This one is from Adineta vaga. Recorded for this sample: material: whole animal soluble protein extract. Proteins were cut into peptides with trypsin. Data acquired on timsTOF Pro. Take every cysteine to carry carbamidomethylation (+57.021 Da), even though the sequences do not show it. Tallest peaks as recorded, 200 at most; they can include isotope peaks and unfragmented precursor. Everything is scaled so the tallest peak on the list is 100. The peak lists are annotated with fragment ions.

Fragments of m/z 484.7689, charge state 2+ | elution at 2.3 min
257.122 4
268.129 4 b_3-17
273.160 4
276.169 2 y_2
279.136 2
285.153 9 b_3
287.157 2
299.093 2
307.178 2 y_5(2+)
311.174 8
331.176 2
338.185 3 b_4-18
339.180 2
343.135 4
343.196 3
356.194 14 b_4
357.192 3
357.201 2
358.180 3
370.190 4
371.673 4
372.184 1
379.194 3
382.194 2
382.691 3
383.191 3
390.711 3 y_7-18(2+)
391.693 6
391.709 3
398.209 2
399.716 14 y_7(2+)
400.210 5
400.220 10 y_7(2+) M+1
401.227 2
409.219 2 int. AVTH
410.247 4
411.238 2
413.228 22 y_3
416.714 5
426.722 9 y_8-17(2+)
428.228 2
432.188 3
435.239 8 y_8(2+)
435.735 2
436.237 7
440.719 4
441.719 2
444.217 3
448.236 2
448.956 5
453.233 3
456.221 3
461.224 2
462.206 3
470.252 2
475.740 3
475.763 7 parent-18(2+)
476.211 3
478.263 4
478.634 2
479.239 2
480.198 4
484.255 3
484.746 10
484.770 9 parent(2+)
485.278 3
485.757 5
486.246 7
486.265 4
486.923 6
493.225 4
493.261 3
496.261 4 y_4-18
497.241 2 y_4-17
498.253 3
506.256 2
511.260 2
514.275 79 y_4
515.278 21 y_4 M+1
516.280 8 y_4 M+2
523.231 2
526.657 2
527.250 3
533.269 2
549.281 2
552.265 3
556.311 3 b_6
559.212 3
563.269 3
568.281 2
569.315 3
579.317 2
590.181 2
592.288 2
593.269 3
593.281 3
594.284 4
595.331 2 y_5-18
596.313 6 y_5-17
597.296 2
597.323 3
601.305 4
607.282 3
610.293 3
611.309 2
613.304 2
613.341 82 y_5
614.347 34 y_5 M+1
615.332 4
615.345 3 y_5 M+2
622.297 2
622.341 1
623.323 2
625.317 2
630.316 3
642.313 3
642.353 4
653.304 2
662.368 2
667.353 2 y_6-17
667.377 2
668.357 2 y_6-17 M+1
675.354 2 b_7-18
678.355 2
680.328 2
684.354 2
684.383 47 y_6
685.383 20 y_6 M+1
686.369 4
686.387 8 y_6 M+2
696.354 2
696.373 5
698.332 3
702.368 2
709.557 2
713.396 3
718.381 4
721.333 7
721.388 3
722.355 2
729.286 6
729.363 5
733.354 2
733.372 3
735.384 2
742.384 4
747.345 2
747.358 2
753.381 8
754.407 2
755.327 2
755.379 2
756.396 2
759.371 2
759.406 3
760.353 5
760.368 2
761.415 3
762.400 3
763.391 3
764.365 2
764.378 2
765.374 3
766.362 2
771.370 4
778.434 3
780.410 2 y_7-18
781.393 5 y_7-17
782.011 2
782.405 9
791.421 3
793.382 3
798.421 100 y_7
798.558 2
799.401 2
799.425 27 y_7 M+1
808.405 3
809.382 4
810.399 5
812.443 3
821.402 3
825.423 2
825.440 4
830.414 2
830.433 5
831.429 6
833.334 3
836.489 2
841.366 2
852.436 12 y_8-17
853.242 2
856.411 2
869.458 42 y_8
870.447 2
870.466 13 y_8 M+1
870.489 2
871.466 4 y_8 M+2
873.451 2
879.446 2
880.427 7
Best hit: VANAVTHTR
How sure: 0.99
Next best: none found
Modifications: none
Chemical formula: C40H69N15O13
Calculated monoisotopic mass: 967.5199 Da
Mass error: +3.4 ppm
Measured neutral mass: 967.523 Da
Residues the ladder does not order: T8-R9